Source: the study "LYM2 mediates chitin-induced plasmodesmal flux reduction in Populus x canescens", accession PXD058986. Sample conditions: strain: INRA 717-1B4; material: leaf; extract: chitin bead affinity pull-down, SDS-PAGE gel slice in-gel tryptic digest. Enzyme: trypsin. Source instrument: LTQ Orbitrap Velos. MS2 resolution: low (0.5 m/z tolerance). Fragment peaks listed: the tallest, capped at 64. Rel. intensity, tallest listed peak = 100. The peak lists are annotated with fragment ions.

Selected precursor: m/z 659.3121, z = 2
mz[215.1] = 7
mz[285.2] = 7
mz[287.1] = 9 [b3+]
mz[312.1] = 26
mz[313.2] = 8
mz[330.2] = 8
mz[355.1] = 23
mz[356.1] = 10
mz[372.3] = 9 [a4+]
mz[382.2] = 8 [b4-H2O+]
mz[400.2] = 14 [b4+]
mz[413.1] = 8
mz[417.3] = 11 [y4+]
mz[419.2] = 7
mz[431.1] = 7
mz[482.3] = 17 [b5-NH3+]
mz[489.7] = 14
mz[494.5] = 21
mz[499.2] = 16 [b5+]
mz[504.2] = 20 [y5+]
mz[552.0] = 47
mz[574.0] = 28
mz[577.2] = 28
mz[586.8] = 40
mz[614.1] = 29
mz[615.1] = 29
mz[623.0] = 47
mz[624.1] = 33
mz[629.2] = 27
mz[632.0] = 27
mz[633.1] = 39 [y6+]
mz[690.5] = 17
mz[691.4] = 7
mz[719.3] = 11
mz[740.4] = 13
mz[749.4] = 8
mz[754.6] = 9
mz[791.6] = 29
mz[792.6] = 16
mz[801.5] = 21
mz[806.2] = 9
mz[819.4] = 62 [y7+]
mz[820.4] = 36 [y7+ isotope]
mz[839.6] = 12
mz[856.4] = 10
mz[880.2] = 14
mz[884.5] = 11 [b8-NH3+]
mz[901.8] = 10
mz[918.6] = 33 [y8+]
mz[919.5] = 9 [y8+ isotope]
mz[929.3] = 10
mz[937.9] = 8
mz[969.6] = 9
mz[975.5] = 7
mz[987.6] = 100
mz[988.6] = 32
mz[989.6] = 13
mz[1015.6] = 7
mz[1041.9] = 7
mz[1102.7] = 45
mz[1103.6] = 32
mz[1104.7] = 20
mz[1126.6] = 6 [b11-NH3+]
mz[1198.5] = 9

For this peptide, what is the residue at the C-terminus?
R, that is, arginine.

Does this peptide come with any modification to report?
Nope.

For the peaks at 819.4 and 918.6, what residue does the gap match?
Spacing 99.2 -> valine (V), residue mass 99.1.

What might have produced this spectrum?
1) DNGLVWESGANR | 0.99

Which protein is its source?
Uncharacterized protein (D5086_026774, A0ACC4B2X5), residues 136 to 147.

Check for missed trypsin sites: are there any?
No missed sites.